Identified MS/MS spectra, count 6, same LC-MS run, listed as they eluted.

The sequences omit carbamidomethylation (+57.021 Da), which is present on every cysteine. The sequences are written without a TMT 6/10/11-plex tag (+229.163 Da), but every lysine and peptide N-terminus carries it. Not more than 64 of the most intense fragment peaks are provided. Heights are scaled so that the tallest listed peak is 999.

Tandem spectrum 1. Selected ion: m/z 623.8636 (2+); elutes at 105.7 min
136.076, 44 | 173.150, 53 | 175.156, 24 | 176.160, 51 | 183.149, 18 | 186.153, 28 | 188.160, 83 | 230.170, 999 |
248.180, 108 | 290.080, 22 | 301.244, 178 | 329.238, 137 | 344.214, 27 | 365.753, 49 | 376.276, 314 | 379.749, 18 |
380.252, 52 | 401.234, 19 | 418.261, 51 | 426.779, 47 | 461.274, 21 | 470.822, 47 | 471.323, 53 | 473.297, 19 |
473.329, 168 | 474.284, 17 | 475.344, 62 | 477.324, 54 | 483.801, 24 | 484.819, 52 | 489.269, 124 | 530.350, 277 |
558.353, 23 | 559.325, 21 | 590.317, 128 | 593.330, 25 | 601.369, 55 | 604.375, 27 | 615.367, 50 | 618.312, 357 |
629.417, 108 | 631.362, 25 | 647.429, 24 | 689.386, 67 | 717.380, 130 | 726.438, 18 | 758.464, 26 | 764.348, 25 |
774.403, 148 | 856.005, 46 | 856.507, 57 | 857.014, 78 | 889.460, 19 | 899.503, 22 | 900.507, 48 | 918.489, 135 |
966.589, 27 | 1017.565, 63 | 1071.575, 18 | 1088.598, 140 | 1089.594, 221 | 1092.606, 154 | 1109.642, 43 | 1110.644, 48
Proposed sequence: VCEVGPK
Est. probability: 0.99
Identified fragments:
cleaved tag: 230.17
internal CE: 290.08
a1: 301.24
b1: 329.24
y1: 376.28
a2: 461.27
y2: 473.33
b2: 489.27
y3: 530.35
a3: 590.32
b3: 618.31
y4: 629.42
a4: 689.39
b4: 717.38
y5: 758.46
b5: 774.40
y6: 918.49

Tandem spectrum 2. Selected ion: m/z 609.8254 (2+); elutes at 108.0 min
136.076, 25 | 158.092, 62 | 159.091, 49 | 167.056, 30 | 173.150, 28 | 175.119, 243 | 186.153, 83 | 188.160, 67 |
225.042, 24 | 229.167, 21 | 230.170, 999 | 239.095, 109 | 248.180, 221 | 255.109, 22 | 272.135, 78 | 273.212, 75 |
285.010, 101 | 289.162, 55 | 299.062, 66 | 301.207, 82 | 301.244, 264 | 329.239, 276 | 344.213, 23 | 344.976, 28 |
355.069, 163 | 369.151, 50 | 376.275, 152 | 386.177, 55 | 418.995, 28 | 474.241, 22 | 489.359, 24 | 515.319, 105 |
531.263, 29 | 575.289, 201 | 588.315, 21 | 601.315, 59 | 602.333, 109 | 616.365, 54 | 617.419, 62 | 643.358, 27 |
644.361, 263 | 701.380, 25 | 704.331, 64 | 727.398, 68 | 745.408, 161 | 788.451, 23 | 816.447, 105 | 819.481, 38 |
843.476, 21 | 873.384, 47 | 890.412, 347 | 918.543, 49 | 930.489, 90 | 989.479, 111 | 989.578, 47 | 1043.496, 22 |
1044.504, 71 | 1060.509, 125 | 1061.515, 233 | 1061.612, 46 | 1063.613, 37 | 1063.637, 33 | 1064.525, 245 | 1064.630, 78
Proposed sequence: VWETANNR
Est. probability: 0.99
Identified fragments:
y1-NH3: 158.09
Imm-W: 159.09
y1: 175.12
cleaved tag: 230.17
y2-NH3: 272.14
y2: 289.16
a1: 301.24
b1: 329.24
y3-NH3: 386.18
y4: 474.24
b2: 515.32
y5: 575.29
parent-NH3++: 601.32
a3: 616.37
b3: 644.36
y6: 704.33
b4-H2O: 727.40
b4: 745.41
a5: 788.45
b5: 816.45
y7-NH3: 873.38
y7: 890.41
b6: 930.49

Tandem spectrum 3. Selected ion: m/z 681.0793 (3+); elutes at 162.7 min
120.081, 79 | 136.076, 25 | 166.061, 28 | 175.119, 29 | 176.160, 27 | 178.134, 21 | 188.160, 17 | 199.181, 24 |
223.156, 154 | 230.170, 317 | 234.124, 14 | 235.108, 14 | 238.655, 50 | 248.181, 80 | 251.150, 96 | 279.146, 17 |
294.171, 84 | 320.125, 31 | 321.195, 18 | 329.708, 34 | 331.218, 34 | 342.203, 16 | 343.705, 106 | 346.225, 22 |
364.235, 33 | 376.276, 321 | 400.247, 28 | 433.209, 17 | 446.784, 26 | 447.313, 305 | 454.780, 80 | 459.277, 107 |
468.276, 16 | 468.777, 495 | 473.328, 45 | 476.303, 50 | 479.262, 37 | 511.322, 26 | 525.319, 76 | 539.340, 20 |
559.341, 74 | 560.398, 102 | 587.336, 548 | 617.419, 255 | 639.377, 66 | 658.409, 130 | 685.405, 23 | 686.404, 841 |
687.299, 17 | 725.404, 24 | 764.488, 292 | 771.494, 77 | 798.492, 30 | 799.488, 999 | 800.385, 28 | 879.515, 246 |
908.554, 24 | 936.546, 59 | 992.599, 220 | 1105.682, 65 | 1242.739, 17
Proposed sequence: TQQVIHIIDFGLAK
Est. probability: 0.99
Identified fragments:
Imm-F: 120.08
internal IH-CO: 223.16
cleaved tag: 230.17
internal IH: 251.15
internal DFG: 320.13
b1: 331.22
internal IID: 342.20
internal IHI: 364.24
y1: 376.28
internal IDFG: 433.21
y2: 447.31
b2: 459.28
b6++: 468.78
internal HIID: 479.26
b7++: 525.32
a3: 559.34
y3: 560.40
b3: 587.34
y4: 617.42
b9++: 639.38
a4: 658.41
b4: 686.40
y5: 764.49
a5: 771.49
b5: 799.49
y6: 879.52
a6: 908.55
b6: 936.55
y7: 992.60
y8: 1105.68
y9: 1242.74

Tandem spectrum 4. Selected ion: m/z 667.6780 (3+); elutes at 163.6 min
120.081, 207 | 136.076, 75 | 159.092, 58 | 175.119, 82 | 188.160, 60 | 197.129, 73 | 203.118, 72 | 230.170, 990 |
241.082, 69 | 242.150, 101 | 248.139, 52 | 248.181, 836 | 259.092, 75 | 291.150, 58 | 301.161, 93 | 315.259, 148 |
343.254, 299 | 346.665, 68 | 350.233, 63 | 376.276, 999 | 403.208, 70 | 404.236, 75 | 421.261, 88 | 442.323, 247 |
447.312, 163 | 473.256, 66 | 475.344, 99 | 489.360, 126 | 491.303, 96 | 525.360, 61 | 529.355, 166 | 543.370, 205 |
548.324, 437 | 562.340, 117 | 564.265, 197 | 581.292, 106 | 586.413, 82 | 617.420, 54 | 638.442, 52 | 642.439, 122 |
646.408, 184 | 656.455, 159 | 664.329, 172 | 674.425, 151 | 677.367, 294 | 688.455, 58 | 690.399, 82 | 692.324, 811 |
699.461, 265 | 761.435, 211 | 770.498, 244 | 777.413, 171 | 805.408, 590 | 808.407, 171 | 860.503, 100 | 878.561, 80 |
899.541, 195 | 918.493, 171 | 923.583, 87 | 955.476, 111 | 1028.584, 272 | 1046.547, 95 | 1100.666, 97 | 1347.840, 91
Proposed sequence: SSCQIIQFMEGDK
Est. probability: 0.99
Identified fragments:
Imm-F: 120.08
cleaved tag: 230.17
y1: 376.28
b2: 404.24
y2: 491.30
y3: 548.32
b3: 564.27
a4: 664.33
y4: 677.37
b4: 692.32
a5: 777.41
b5: 805.41
y5: 808.41
b6: 918.49
y6: 955.48
b7: 1046.55

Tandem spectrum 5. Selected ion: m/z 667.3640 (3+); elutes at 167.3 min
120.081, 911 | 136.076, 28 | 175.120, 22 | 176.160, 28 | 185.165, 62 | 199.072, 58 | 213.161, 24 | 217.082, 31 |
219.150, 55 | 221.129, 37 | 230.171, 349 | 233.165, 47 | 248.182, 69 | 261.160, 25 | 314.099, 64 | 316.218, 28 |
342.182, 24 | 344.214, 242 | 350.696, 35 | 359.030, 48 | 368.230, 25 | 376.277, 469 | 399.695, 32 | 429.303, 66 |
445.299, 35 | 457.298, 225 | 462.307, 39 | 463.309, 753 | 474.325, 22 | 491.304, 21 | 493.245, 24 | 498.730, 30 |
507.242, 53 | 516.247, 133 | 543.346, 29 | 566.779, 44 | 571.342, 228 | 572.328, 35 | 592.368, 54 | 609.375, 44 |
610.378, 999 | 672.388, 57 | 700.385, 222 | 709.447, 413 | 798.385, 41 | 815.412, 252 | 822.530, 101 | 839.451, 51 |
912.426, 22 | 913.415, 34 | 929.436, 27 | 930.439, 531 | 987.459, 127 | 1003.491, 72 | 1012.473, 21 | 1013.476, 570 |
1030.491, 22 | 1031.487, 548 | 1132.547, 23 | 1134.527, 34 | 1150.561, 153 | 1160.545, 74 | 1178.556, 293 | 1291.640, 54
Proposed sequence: NLNEDDTFLVFSK
Est. probability: 0.99
Identified fragments:
Imm-F: 120.08
internal LV-CO: 185.17
internal DT-H2O: 199.07
internal LV: 213.16
internal DT: 217.08
cleaved tag: 230.17
internal FL-CO: 233.17
internal FL: 261.16
a1: 316.22
b1: 344.21
y1: 376.28
a2: 429.30
y2-H2O: 445.30
b2: 457.30
y2: 463.31
a3: 543.35
b3: 571.34
y3-H2O: 592.37
y3: 610.38
a4: 672.39
b4: 700.39
y4: 709.45
b5-NH3: 798.39
b5: 815.41
y5: 822.53
b6-H2O: 912.43
b6-NH3: 913.42
b6: 930.44
a7: 1003.49
b7-H2O: 1013.48
b7: 1031.49
a8: 1150.56
b8-H2O: 1160.55
b8: 1178.56
b9: 1291.64

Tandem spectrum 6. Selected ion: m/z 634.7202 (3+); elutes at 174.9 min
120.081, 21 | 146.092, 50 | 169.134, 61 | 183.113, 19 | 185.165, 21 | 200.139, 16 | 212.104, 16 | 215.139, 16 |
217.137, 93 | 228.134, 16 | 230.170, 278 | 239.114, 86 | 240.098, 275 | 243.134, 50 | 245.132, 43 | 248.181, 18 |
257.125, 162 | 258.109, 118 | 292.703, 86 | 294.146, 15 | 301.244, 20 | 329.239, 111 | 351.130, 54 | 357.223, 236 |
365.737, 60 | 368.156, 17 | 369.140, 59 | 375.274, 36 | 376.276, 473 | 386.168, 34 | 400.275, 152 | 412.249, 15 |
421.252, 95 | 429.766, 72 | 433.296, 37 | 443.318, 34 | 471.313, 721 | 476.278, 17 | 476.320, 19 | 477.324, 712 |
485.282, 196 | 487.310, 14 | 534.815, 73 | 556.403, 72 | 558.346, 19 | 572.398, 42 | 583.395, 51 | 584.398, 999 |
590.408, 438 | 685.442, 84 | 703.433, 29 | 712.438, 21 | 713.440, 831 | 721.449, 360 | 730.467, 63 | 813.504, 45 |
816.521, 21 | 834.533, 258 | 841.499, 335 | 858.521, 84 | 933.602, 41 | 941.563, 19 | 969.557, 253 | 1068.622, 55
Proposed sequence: VAALEQQVLMLTK
Est. probability: 0.99
Identified fragments:
internal QV-CO: 200.14
internal LT: 215.14
internal LM-CO: 217.14
internal QV: 228.13
cleaved tag: 230.17
internal EQ-H2O: 240.10
internal LE: 243.13
internal LM: 245.13
internal QQ: 257.13
internal EQ: 258.11
a1: 301.24
b1: 329.24
internal EQQ-H2O: 368.16
y1: 376.28
internal EQQ: 386.17
b2: 400.28
a3: 443.32
b3: 471.31
y2: 477.32
a4: 556.40
y3-H2O: 572.40
b4: 584.40
y3: 590.41
a5: 685.44
y4-H2O: 703.43
b5: 713.44
y4: 721.45
a6: 813.50
y5-H2O: 816.52
y5: 834.53
b6: 841.50
y6: 933.60
a7: 941.56
b7: 969.56
b8: 1068.62

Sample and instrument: This one is from Homo sapiens. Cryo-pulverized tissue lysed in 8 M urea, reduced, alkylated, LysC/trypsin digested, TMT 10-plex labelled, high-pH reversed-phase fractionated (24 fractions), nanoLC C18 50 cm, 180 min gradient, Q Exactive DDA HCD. Conditions of this sample: material: lung tissue; clinical group: never-smoker lung adenocarcinoma without EGFR or ALK alteration; extract: tryptic peptides, high-pH reversed-phase fraction, global proteome; fraction: 19. Peptides were generated by digestion with trypsin. Mass spectrometer Q Exactive, fragmentation HCD.